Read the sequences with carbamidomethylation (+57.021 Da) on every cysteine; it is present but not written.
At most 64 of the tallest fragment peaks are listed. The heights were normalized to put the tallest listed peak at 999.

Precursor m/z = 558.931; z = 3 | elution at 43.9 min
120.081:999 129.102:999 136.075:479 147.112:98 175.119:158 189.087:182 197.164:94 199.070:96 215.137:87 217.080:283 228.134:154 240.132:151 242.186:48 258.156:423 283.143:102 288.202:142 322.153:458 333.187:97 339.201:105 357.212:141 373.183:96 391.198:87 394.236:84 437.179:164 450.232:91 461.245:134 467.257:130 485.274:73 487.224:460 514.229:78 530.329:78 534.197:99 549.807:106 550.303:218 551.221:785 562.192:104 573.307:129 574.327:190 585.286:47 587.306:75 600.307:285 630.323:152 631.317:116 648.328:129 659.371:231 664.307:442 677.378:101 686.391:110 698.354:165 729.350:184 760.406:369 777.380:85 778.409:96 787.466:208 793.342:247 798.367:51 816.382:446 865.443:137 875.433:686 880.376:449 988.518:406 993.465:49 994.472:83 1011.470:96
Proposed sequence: EKVQYFSELNDM(+15.99)R
Confidence: 0.99
PTMs: oxidation on M12
Chemical formula: C72H111N19O25S
Backbone bonds with an ion: 10 of 12
Order not fixed by the main ion series: E1-V3
Assignments:
ion	m/z
y1	175.119
y2	322.153
y3	437.179
y4	551.221
y5	664.307
y6	793.342
y7	880.376
y8^2	514.229
b3	357.212
b4	485.274
b5	648.328
b8	1011.470
y2-CH4SO	258.156
y3-CH4SO	373.183
y4-CH4SO	487.224
y4-NH3	534.197
y5-CH4SO	600.307
y6-CH4SO	729.350
y7-CH4SO	816.382
b2-H2O	240.132
b3-H2O	339.201
b4-H2O	467.257
b5-H2O	630.323
b5-NH3	631.317
b6-H2O	777.380
b8-H2O	993.465
int. SE-CO	189.087
int. SE-H2O	199.070
int. SE	217.080
int. VQ	228.134
int. VQY	391.198
imm. F	120.081
imm. Y	136.075
Likely co-fragmented peptide: KLDWLQGTR (2+, m/z 558.81): b2 242.186, y3 333.187, y4 461.245, y5 574.327, y6 760.406, y7 875.433, y8 988.518

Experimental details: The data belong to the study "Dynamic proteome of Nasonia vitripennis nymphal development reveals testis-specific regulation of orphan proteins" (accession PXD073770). Derived from Nasonia vitripennis. Protease: trypsin. Instrument = Q Exactive HF.